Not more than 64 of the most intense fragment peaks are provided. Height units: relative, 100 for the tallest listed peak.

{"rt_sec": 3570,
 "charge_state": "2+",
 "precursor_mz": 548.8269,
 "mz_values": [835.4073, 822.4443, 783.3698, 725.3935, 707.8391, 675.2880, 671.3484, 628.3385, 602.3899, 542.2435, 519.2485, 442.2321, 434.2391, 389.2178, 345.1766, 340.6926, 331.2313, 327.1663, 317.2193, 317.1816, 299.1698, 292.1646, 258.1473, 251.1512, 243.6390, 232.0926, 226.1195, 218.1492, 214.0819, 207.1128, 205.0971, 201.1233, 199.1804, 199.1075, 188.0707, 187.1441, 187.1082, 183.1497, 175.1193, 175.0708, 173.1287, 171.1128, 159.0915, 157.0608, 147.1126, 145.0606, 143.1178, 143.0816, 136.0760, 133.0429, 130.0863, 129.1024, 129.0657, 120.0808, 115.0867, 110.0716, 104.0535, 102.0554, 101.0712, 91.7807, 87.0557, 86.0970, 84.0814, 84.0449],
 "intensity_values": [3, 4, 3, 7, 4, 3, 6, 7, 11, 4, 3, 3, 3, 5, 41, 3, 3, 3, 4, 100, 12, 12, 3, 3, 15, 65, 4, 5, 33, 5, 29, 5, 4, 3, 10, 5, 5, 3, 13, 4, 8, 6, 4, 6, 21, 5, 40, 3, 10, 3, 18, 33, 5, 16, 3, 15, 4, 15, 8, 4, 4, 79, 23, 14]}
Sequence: SGSLHNLLKK
Estimated probability: 95%
Formula: C48H85N15O14
Calculated mass: 1095.6400 Da
Precursor error: -0.7 ppm
Explained intensity: 55%
Bond coverage: 5 of 9
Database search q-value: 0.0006
Source protein: Uncharacterized protein (Vcf2, Q3TNN7)
Position in protein: 40-49
Measured neutral mass: 1095.639 Da
Matched peaks: 317.18 = a4, 86.10 = immonium L/I, 232.09 = b3, 345.18 = b4, 214.08 = b3-18, 129.10 = y1-18, 84.08 = immonium K-17, 147.11 = y1, 130.09 = y1-17, 110.07 = immonium H, 145.06 = b2, 87.06 = immonium N, 822.44 = b8, 327.17 = b4-18

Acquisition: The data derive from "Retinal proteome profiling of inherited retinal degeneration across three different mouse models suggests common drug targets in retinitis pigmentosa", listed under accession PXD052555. Taxon: Mus musculus. Digestion of the proteins employed trypsin. Instrument and fragmentation method: Q Exactive, HCD.